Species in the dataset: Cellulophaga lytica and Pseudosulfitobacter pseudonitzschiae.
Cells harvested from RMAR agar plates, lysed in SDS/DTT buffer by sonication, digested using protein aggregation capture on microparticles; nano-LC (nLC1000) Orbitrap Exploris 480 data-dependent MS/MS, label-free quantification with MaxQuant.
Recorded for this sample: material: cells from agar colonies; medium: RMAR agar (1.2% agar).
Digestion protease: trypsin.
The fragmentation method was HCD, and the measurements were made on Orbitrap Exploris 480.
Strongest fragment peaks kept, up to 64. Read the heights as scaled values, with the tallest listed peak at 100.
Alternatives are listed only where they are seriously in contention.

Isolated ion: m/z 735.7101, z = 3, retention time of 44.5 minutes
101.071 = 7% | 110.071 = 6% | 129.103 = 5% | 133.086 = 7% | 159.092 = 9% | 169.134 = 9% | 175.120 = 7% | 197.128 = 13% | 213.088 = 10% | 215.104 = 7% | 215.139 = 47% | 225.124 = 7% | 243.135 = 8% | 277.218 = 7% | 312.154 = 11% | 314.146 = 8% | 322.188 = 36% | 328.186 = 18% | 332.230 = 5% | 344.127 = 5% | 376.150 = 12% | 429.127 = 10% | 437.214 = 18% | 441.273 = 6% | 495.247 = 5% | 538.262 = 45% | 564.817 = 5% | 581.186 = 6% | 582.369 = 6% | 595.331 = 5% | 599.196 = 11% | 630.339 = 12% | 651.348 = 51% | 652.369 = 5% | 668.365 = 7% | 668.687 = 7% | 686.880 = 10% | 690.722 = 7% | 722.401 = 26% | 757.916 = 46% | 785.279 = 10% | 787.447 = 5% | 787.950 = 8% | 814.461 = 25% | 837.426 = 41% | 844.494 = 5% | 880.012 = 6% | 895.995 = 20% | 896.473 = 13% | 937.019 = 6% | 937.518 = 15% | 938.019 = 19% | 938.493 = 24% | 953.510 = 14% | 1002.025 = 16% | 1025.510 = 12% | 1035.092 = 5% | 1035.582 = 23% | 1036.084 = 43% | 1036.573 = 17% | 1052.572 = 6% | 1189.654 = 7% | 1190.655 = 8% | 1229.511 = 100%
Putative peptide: SDPDYLAALMANRILGGGGSAR
Confidence: near certain
Chemical formula: C93H153N29O31S
Mass error: +3.5 ppm
Intensity explained: 19%
Backbone bonds with an ion: 11 of 21
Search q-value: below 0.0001
Protein match: Processing peptidase (Celly_1022, F0RE89)
Taxon: Cellulophaga lytica
Precursor neutral mass: 2204.108 Da
Order not shown by the fragments: S1-D2, A11-R13, I14-A21
Ions assigned: y1 (175.12), y12++ (564.82), y13++ (630.34), y14++ (686.88), y15++ (722.40), y16++ (757.92), y9 (787.45), y17++ (814.46), y18++ (896.00), y19++ (953.51), y20++ (1002.03)
Another precursor seems to contribute: VDILLNAQPVDALSALIHADNAVHIGKK [z=4] - b2 (215.10), b3 (328.19), y3 (332.23), b4 (441.27), y11 (1189.65)